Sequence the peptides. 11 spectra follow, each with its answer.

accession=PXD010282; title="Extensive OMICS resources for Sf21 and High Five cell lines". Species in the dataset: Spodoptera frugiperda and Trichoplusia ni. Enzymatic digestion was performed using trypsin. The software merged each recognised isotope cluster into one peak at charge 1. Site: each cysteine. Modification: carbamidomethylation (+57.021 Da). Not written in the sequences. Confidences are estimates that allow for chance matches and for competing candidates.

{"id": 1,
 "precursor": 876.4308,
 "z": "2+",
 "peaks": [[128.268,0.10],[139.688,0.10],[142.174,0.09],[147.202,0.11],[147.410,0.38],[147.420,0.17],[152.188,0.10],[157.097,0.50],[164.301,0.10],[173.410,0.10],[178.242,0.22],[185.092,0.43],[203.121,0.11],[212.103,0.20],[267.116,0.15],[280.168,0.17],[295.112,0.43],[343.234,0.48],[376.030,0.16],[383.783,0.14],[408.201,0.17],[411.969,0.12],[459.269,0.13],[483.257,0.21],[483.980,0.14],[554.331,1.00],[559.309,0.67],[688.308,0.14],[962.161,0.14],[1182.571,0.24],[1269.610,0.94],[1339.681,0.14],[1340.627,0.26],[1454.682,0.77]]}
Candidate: SPLNASSSYYQPNPVK (probable, 90%)
Bonds covered: 6 of 15
Annotated peaks:
a2 157.097
b2 185.092
internal-PN 212.103
b3-H2O 280.168
y3 343.234
b5 483.257
y5 554.331
y10 1182.571
y11 1269.610
y13 1454.682

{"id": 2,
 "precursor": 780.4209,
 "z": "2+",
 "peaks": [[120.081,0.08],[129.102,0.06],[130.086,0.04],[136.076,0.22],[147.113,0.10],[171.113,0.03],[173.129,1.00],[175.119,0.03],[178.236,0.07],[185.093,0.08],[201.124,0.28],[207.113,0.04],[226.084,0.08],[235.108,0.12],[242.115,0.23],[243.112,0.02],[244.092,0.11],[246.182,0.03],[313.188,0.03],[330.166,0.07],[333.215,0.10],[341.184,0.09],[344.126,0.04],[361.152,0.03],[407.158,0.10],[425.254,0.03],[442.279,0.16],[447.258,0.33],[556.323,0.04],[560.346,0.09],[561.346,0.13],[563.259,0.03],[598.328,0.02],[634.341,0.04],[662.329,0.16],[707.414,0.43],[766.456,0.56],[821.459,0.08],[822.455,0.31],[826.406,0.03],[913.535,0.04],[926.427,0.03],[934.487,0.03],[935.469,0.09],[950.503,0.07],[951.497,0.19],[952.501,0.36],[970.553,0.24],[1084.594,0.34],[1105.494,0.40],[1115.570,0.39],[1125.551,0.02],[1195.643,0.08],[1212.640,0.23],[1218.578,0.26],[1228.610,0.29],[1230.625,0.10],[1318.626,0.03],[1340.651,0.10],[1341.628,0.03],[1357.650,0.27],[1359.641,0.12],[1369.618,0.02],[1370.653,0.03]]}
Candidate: YAIQNGFPLNPIGR (secure, 99%)
Bonds covered: 9 of 13
Annotated peaks:
immonium F 120.081
immonium Y 136.076
y1 175.119
a2 207.113
b2 235.108
internal-AIQ 313.188
y4-NH3 425.254
y4 442.279
y5 556.323
y7 766.456
y8 913.535
y9 970.553
y10 1084.594
y11-NH3 1195.643
y11 1212.640

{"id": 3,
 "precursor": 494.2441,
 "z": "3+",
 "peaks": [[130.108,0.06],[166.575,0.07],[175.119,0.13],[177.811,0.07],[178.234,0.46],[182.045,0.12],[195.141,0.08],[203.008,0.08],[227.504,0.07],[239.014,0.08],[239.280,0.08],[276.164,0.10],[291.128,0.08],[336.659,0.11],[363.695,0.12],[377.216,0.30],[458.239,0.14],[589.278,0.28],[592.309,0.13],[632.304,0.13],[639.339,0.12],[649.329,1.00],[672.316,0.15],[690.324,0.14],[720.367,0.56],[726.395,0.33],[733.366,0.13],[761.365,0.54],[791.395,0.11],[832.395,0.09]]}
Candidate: TREAMTAAGNTTTR (secure, 99%)
Bonds covered: 9 of 13
Annotated peaks:
y1 175.119
y2 276.164
b6-H2O++ 336.659
y3 377.216
b4 458.239
b5 589.278
y5 592.309
y6-NH3 632.304
y6 649.329
b6-H2O 672.316
b6 690.324
y7 720.367
a7 733.366
b7 761.365
y8 791.395
b8 832.395

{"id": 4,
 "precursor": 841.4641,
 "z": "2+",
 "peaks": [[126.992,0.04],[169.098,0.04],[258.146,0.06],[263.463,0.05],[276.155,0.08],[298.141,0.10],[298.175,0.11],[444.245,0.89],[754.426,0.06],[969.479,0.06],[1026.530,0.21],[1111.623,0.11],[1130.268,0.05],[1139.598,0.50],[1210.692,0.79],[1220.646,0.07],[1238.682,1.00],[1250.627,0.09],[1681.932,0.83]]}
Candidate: ERQNILSANLVPAEK (probable, 90%)
Bonds covered: 4 of 14
Annotated peaks:
internal-PA 169.098
y2-H2O 258.146
y2 276.155
internal-PAE 298.141
y4 444.245
b6 754.426
b9 1026.530
a11 1210.692
b11 1238.682

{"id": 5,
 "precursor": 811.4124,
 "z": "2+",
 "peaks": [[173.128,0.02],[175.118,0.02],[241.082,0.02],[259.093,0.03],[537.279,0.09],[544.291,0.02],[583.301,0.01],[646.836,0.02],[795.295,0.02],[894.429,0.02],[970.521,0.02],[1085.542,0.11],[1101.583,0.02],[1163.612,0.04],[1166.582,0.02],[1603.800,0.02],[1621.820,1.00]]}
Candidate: SLEELRLEDYAAGR (probable, 90%)
Bonds covered: 6 of 13
Annotated peaks:
a2 173.128
y1 175.118
y5 537.279
y11++ 646.836
y8 894.429
b8 970.521
b9 1085.542
y10 1163.612
precursor 1621.820

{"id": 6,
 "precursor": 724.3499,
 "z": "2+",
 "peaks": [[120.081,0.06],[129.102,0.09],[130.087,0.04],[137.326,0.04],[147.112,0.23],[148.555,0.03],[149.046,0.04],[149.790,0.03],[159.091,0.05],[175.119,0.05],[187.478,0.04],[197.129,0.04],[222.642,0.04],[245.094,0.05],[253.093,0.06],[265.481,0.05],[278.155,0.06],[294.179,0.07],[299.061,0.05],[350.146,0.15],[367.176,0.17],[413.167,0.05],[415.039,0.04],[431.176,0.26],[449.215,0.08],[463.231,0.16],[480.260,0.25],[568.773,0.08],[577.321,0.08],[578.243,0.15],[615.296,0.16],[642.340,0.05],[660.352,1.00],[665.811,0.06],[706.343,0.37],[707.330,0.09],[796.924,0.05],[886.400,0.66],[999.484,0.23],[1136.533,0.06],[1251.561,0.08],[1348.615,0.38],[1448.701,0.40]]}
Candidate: VPDHISGESTFMK (secure, 99%)
Bonds covered: 8 of 12
Annotated peaks:
immonium F 120.081
y1-H2O 129.102
y1-NH3 130.087
y1 147.112
b2 197.129
y2 278.155
internal-PDH 350.146
b4 449.215
internal-PDHI 463.231
y10++ 568.773
y12-H2O++ 665.811
b7 706.343
y8 886.400
y9 999.484
y10 1136.533
y11 1251.561
y12 1348.615

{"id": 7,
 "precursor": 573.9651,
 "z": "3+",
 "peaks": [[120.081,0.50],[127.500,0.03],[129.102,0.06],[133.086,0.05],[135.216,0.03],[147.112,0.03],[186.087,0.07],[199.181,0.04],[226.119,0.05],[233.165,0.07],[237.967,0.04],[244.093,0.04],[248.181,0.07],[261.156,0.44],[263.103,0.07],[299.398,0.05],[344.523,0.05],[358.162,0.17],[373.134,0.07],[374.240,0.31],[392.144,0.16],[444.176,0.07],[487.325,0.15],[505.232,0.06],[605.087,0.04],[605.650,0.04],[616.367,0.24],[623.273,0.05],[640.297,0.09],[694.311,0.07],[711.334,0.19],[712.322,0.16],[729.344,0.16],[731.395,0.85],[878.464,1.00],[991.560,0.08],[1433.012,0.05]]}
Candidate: ANEELTAIFDELINK (secure, 99%)
Bonds covered: 10 of 14
Annotated peaks:
immonium F 120.081
y1-H2O 129.102
y1 147.112
b2 186.087
internal-NE 244.093
y2 261.156
internal-FD 263.103
internal-DEL 358.162
internal-NEE 373.134
y3 374.240
internal-FDE 392.144
b4 444.176
y4 487.325
internal-IFDE 505.232
y5 616.367
b6-H2O 640.297
b7-H2O 711.334
b7-NH3 712.322
b7 729.344
y6 731.395
y7 878.464

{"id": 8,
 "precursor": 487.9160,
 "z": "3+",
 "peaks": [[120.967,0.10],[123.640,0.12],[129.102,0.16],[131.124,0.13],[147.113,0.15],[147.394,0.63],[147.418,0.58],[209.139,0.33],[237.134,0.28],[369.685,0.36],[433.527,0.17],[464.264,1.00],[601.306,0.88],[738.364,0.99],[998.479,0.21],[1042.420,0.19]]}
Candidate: HVINPYHGSQGPR (probable, 90%)
Bonds covered: 4 of 12
Annotated peaks:
a2 209.139
b2 237.134
y7++ 369.685
b4 464.264
y6 601.306
y7 738.364
y9 998.479

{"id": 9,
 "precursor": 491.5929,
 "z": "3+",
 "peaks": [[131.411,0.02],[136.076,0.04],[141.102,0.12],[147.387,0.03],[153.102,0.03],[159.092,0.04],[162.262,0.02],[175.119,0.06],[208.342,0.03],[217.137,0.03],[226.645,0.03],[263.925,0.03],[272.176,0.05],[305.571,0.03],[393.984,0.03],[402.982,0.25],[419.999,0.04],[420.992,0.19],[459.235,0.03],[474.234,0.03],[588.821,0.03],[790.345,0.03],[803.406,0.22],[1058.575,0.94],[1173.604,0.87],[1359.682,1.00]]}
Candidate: IWDVRPFAPSER (probable, 90%)
Bonds covered: 5 of 11
Annotated peaks:
immonium W 159.092
y1 175.119
a2 272.176
y7 803.406
y9 1058.575
y10 1173.604
y11 1359.682

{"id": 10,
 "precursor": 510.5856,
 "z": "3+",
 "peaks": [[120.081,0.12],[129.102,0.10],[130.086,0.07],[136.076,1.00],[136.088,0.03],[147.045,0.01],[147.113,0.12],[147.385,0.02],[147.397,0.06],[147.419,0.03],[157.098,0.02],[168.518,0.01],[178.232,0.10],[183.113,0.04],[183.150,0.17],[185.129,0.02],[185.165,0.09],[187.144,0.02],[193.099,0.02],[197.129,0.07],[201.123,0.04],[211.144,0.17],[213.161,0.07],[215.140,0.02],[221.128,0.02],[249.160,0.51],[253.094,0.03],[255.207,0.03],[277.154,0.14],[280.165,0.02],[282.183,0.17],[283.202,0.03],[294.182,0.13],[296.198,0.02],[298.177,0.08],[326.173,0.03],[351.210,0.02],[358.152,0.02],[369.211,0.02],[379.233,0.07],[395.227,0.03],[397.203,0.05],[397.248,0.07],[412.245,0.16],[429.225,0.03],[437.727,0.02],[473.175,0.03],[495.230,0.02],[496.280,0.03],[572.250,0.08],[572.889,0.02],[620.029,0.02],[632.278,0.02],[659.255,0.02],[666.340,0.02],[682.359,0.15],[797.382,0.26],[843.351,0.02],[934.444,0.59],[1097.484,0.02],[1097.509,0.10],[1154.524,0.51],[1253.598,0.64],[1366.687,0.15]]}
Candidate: YLVGYHDWTTFK (secure, 99%)
Bonds covered: 11 of 11
Annotated peaks:
immonium F 120.081
y1-H2O 129.102
y1-NH3 130.086
immonium Y 136.076
y1 147.113
internal-VG 157.098
internal-LV-CO 185.165
internal-LV 213.161
a2 249.160
internal-HD 253.094
b2 277.154
y2 294.182
internal-GYH 358.152
y3 395.227
y4 496.280
y5 682.359
y6 797.382
y7 934.444
y8 1097.509
y9 1154.524
y10 1253.598
y11 1366.687

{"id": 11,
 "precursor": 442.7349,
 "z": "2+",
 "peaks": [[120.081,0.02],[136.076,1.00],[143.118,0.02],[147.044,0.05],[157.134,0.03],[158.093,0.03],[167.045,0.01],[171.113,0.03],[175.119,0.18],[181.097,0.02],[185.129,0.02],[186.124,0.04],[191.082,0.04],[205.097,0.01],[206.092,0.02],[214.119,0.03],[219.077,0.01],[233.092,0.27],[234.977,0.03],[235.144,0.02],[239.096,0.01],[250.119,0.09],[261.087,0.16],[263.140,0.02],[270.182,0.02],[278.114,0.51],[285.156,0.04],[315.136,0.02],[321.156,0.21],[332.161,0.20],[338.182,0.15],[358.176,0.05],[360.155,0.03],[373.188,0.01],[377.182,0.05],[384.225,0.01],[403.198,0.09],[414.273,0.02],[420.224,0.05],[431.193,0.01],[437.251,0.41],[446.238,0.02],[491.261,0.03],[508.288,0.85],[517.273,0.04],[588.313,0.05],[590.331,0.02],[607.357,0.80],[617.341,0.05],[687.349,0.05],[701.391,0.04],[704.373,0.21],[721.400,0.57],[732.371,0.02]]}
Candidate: YNVAVYR (secure, 99%)
Bonds covered: 6 of 6
Annotated peaks:
immonium Y 136.076
internal-VA-CO 143.118
y1-NH3 158.093
internal-VA 171.113
y1 175.119
internal-NV-CO 186.124
internal-NV 214.119
internal-VY-CO 235.144
a2 250.119
b2-NH3 261.087
internal-VY 263.140
internal-VAV 270.182
b2 278.114
internal-NVA 285.156
y2-NH3 321.156
y2 338.182
b3-NH3 360.155
b3 377.182
internal-NVAV 384.225
y3-NH3 420.224
b4-NH3 431.193
y3 437.251
y4-NH3 491.261
y4 508.288
y5-NH3 590.331
y5 607.357
y6-NH3 704.373
y6 721.400